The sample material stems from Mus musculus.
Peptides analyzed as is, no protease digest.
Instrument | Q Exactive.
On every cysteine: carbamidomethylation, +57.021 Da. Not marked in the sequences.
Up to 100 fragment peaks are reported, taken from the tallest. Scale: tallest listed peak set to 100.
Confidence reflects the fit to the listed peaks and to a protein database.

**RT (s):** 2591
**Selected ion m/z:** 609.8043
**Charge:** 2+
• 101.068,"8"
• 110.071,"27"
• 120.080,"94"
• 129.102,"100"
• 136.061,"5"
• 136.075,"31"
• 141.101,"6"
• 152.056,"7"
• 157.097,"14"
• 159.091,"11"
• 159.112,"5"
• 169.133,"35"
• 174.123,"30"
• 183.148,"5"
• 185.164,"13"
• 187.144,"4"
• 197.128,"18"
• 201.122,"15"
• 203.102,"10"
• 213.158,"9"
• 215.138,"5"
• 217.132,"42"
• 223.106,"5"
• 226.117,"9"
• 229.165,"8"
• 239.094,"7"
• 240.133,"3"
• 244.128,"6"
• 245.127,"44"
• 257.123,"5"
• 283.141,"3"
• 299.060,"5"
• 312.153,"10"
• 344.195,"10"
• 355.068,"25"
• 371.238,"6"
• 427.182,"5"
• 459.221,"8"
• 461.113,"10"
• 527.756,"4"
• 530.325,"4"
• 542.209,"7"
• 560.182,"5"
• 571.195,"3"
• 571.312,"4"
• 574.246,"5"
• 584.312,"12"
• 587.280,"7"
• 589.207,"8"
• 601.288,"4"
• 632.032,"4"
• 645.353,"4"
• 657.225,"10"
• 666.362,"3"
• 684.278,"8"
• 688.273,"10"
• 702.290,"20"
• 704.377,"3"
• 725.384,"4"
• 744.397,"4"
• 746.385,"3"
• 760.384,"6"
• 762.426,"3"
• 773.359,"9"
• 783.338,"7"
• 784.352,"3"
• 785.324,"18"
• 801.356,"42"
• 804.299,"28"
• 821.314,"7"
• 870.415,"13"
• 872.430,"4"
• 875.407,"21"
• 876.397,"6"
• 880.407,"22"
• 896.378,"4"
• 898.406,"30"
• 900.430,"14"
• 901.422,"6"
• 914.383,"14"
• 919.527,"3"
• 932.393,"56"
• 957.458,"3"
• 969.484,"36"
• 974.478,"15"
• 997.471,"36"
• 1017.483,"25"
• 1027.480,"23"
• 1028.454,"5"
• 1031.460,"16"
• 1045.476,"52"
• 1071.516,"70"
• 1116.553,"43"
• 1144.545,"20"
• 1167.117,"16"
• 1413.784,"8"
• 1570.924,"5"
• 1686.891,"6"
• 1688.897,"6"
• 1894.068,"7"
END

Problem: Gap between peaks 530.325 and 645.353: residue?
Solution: The gap amounts to 115.028; the matching residue is aspartate (D) at residue mass 115.027.

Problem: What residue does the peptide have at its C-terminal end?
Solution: It is glycine (G).

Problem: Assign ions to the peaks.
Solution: y2 (174.123), y5 (530.325), y6 (645.353), y7 (760.384), y8 (875.407), y9 (974.478), y10 (1071.516), b2 (245.127), b3 (344.195), b4 (459.221), b5 (574.246), b7 (804.299), b8 (932.393), b9 (1045.476), b10 (1144.545), y10-NH3^2 (527.756), b8-H2O (914.383), b9-NH3 (1028.454), a2 (217.132), a9 (1017.483), a10 (1116.553), precursor-NH3^2 (601.288), internal PVD (312.153), internal PVDD (427.182), internal DDDD (461.113), internal PVDDD (542.209), immonium F (120.080)

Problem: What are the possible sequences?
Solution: FPVDDDDKIVG-(amid)
Confidence: 0.99

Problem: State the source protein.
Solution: Anionic trypsin-2 (Prss2, P07146), residues 16 to 26 (shared; other genes: 7).